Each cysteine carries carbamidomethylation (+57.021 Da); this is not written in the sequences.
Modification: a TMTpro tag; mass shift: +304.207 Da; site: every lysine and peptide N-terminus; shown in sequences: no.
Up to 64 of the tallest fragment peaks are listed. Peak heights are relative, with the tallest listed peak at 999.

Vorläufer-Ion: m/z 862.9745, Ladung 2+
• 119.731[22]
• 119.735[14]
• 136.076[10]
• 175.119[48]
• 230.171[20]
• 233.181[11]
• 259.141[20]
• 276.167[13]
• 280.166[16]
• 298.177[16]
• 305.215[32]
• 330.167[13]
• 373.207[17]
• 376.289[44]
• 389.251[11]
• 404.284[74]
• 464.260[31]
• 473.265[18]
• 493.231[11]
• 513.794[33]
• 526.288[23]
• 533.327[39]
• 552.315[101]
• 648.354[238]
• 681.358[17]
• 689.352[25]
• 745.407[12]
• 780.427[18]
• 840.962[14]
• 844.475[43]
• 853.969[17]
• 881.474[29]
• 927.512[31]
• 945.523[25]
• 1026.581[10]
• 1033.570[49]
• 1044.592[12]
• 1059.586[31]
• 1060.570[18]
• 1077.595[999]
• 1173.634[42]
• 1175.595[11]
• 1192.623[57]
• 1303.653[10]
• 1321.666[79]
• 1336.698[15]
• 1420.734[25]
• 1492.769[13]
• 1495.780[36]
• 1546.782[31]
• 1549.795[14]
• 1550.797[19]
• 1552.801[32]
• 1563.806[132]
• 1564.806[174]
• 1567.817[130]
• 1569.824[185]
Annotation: 175.119 -> y1 +R, 276.167 -> y2 +T, 389.251 -> y3 +I, 552.315 -> y4 +Y, 681.358 -> y5 +E, 780.427 -> y6 +V, 881.474 -> y7 +T, 1077.595 -> y9 +PV, 1192.623 -> y10 +D, 1321.666 -> y11 +E, 404.284 -> b1 +V, 533.327 -> b2 +E, 648.354 -> b3 +D, 745.407 -> b4 +P, 844.475 -> b5 +V, 945.523 -> b6 +T, 1044.592 -> b7 +V, 1173.634 -> b8 +E, 1336.698 -> b9 +Y, 259.141 -> y2-NH3, 1059.586 -> y9-H2O, 1060.570 -> y9-NH3, 1175.595 -> y10-NH3, 1303.653 -> y11-H2O, 927.512 -> b6-H2O, 1026.581 -> b7-H2O, 376.289 -> a1, 853.969 -> p-H2O 2+, 280.166 -> internal PVT-H2O, 298.177 -> internal PVT, 330.167 -> internal TVE, 493.231 -> internal TVEY, 526.288 -> internal PVTVE, 689.352 -> internal PVTVEY, 136.076 -> Y immonium, 305.215 -> whole tag
Proposed sequence: VEDPVTVEYITR
Match probability: 0.99
Modifications: only the fixed ones | Precursor error: +1.6 ppm | Matched intensity: 68% | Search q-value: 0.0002 | Precursor neutral mass: 1723.934 Da | Cleavage: one end was not made by the enzyme

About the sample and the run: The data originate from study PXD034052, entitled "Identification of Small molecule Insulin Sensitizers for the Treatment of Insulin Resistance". Sample: Mus musculus. Recorded for this sample: multiplex: pooled TMTpro-16plex channels of mixed experimental conditions. The sample was digested using trypsin. Instrument: Orbitrap Eclipse; fragmentation: HCD.